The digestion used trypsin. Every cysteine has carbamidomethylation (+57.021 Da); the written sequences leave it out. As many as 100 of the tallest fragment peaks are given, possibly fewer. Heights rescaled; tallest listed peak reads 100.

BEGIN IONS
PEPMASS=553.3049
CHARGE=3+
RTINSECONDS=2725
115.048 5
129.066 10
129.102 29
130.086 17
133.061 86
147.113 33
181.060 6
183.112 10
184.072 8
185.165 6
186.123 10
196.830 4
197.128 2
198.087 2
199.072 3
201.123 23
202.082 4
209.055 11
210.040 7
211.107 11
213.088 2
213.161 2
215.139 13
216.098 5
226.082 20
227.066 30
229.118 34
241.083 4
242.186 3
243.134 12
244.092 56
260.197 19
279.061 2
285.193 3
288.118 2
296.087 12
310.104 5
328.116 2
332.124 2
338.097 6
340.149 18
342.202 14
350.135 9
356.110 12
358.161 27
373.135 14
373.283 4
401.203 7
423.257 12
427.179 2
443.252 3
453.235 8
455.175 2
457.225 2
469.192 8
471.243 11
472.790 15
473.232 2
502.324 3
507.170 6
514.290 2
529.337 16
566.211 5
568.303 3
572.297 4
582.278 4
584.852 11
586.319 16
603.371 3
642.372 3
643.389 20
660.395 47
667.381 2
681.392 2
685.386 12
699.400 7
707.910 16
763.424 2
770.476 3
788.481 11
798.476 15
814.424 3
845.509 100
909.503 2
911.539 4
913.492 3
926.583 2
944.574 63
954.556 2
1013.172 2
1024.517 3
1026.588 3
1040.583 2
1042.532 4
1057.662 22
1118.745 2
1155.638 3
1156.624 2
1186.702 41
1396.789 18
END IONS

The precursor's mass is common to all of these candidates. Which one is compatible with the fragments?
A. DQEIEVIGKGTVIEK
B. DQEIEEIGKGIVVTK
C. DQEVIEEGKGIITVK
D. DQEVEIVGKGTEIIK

Candidate D.

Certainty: 99%
Peaks accounted for: y1-H2O (129.102), y1-NH3 (130.086), y1 (147.113), int IV-CO (185.165), int GK (186.123), int EV-CO (201.123), int EV-H2O (211.107), int IV (213.161), int EI-CO (215.139), a2 (216.098), b2-H2O (226.082), b2-NH3 (227.066), int EV (229.118), y2-H2O (242.186), int EI (243.134), b2 (244.092), y2 (260.197), int VGK (285.193), int GTE (288.118), int EVE-H2O (340.149), int VEI (342.202), b3-NH3 (356.110), int EVE (358.161), b3 (373.135), y3 (373.283), int GTEI (401.203), y8++ (423.257), b4-NH3 (455.175), int EVEI (471.243), y9++ (472.790), y4 (502.324), y10++ (529.337), y11-H2O++ (584.852), y5 (603.371), y12++ (643.389), y6 (660.395), y13-NH3++ (699.400), y13++ (707.910), y14-NH3++ (763.424), y7-H2O (770.476), y7 (788.481), y8 (845.509), y9 (944.574), y10 (1057.662), y11 (1186.702), y13-H2O (1396.789)